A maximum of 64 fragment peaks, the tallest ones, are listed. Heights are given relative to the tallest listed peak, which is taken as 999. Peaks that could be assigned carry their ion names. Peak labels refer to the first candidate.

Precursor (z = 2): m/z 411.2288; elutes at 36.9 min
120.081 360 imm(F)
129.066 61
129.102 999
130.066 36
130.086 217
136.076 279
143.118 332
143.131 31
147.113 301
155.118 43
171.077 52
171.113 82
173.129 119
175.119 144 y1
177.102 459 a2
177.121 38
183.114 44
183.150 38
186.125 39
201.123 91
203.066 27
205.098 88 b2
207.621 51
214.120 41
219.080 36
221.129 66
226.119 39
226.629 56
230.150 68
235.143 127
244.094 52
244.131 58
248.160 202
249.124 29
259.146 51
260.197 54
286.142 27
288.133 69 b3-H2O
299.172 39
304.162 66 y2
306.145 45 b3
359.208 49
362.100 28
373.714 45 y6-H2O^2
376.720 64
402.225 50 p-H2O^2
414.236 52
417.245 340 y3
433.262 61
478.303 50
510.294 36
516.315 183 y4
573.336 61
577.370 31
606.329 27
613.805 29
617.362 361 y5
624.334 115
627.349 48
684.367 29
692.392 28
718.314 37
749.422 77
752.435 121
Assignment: GFTVIQ[Deamidated]R
Certainty: confident
Other possibilities: none
Molecular formula: C37H60N10O11
Calculated monoisotopic mass: 820.4443 Da
Precursor mass error: -1.5 ppm
Matched intensity: 32%
Bonds covered: 5 of 6
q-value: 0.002
Observed mass: 820.443 Da

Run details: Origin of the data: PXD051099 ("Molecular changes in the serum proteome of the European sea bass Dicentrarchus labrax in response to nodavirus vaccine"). The material is from Dicentrarchus labrax. Sample conditions: material: blood serum. Peptides were generated by digestion with trypsin. What were the spectra measured on? Orbitrap Exploris 480.